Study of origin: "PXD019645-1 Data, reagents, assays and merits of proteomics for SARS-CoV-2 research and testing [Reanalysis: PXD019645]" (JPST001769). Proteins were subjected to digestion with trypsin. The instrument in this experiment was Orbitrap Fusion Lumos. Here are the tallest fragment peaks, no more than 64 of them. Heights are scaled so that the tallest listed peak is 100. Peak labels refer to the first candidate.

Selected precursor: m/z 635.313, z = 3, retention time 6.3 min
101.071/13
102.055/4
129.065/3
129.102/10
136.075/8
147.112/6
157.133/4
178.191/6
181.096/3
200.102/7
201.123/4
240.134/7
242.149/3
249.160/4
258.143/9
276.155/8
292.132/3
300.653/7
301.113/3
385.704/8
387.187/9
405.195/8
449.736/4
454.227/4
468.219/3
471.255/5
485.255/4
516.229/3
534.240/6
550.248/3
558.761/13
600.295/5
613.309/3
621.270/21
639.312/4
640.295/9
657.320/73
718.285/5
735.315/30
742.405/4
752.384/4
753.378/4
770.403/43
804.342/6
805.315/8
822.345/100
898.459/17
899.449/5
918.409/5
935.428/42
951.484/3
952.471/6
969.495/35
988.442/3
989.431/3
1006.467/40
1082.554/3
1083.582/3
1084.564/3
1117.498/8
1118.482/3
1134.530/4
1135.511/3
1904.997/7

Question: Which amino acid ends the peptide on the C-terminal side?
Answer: Lysine, written K.

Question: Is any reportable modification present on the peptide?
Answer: Modifications to report: none.

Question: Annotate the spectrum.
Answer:
imm(Q) 101.071
imm(E) 102.055
y1-H2O 129.102
y1 147.112
internal QA 200.102
internal LS 201.123
b2-H2O 240.134
internal IQ 242.149
b2 258.143
y2 276.155
b5(2+) 300.653
internal NEG 301.113
b7(2+) 385.704
y3-H2O 387.187
y3 405.195
b8(2+) 449.736
b4-NH3 454.227
y8(2+) 468.219
b4 471.255
b9(2+) 485.255
y4-H2O 516.229
y4 534.240
y10-H2O(2+) 558.761
b5 600.295
y5 621.270
b6-H2O 639.312
b6-NH3 640.295
b6 657.320
y6-NH3 718.285
y6 735.315
a7 742.405
b7-H2O 752.384
b7-NH3 753.378
b7 770.403
y7-H2O 804.342
y7-NH3 805.315
y7 822.345
b8 898.459
y8-NH3 918.409
y8 935.428
b9-H2O 951.484
b9-NH3 952.471
b9 969.495
y9-NH3 989.431
y9 1006.467
y10-NH3 1117.498
y10 1134.530

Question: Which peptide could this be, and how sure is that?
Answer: KEVNEGIQALSNSEEEK
Probability: 0.99

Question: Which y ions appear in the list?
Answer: y1, y2, y3, y4, y5, y6, y7, y8, y9 and y10.

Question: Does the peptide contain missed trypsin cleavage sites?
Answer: 1, namely after K1.

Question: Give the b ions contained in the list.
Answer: b2, b4, b5, b6, b7, b8 and b9.